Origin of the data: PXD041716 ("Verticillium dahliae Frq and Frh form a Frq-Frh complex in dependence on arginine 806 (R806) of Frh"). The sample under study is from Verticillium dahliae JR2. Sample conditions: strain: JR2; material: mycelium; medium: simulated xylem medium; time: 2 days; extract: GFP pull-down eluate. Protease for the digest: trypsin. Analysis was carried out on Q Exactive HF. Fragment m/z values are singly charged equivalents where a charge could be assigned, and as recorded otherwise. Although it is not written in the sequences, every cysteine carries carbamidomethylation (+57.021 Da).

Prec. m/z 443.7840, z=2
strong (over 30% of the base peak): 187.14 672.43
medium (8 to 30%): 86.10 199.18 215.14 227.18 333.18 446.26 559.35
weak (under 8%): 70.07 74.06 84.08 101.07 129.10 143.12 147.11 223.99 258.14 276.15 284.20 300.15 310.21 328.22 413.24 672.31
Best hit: TLLLIGEK (99%)
Modifications: none
Theoretical neutral mass: 885.5535 Da
Intensity explained: 94%
From protein: AB hydrolase-1 domain-containing protein (BJF96_g7481, A0A2J8DPK6)
Location: 269-276
Organism: Verticillium dahliae
Neutral mass: 885.553 Da
Marked peaks: 74.06 (a1); 84.08 (imm. K-17); 86.10 (imm. L/I); 129.10 (y1-18); 147.11 (y1); 187.14 (a2); 199.18 (internal-LL-28); 215.14 (b2); 227.18 (internal-LL); 258.14 (y2-18); 276.15 (y2); 284.20 (internal-LIG); 300.15 (internal-IGE); 310.21 (b3-18); 328.22 (b3); 333.18 (y3); 413.24 (internal-LIGE); 446.26 (y4); 559.35 (y5); 672.43 (y6)